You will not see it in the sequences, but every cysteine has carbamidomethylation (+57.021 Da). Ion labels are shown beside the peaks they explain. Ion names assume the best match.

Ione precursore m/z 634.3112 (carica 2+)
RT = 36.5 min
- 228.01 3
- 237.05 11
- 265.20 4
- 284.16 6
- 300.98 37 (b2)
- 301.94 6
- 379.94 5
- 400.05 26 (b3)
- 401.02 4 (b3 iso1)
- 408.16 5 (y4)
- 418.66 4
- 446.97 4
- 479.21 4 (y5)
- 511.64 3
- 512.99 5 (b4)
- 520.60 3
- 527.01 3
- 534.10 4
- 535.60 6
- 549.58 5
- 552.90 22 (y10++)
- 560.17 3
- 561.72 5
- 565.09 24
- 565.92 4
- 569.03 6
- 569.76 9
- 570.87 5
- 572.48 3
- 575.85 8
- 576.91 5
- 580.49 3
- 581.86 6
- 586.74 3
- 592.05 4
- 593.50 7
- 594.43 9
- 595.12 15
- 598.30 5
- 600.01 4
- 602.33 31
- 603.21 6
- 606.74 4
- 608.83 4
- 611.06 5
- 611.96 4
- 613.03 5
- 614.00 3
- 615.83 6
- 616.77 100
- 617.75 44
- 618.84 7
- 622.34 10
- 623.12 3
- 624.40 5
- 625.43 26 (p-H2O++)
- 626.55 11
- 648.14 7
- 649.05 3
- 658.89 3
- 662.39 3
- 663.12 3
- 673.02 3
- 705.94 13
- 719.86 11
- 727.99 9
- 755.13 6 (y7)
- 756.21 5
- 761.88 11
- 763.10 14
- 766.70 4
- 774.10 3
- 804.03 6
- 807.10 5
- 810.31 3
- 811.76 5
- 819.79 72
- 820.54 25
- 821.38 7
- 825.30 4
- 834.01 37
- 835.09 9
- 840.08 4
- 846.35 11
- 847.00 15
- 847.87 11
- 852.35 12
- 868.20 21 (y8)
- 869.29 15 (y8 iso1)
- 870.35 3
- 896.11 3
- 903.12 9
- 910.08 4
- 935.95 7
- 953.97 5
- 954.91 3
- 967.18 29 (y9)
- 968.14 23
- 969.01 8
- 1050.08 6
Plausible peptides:
1. YHVLM(+15.99)EAFGGK (fairly confident)
PTMs: oxidation on M5
Chemical formula: C58H86N14O16S
Precursor mass error: +0.9 ppm
Cleavages seen: 6 of 10
Neutral mass: 1266.608 Da
Order not fixed by the main ion series: M5-E6, F8-K11

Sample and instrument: The sample was digested using trypsin. Frag. method: CID. Fragment m/z values are accurate only to about 0.5.